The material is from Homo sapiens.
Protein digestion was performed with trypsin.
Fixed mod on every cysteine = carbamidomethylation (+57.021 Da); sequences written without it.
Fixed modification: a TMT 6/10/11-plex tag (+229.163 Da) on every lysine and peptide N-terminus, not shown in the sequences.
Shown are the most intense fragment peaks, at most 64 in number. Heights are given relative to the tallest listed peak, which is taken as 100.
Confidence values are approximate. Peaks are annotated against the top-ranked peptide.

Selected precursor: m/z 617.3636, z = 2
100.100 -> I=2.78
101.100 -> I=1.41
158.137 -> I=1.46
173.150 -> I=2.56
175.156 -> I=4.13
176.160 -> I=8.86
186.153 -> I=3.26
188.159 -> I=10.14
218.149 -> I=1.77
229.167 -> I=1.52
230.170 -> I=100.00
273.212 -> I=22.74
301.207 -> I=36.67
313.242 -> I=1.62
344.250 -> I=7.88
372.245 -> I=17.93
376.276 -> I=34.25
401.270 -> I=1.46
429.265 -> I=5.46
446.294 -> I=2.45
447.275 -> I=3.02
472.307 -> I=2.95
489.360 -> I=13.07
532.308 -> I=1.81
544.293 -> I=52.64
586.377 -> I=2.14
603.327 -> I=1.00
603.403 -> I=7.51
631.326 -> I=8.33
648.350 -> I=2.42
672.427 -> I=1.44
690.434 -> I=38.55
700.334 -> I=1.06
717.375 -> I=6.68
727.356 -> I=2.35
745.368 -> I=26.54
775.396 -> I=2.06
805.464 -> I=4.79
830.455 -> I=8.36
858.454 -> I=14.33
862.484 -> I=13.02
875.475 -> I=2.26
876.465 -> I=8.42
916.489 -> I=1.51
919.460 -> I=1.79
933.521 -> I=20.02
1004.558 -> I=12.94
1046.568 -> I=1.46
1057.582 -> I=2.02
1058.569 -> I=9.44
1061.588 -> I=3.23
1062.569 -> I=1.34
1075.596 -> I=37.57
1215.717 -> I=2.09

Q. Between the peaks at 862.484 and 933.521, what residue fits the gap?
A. The spacing comes out at 71.037. That corresponds to alanine (A), residue mass 71.037.

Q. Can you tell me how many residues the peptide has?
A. Residues: 8.

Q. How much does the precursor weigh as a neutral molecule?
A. 1232.713 Da, where the mass equals 2 times (m/z − 1.00728).

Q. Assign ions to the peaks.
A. 376.276 -> y1 +K | 489.360 -> y2 +L | 603.403 -> y3 +N | 690.434 -> y4 +S | 805.464 -> y5 +D | 862.484 -> y6 +G | 933.521 -> y7 +A | 301.207 -> b1 +A | 372.245 -> b2 +A | 429.265 -> b3 +G | 544.293 -> b4 +D | 631.326 -> b5 +S | 745.368 -> b6 +N | 858.454 -> b7 +L | 586.377 -> y3-NH3 | 672.427 -> y4-H2O | 916.489 -> y7-NH3 | 727.356 -> b6-H2O | 273.212 -> a1 | 344.250 -> a2 | 401.270 -> a3 | 603.327 -> a5 | 717.375 -> a6 | 830.455 -> a7 | 230.170 -> intact tag

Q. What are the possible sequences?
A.
* AAGDSNLK (0.99)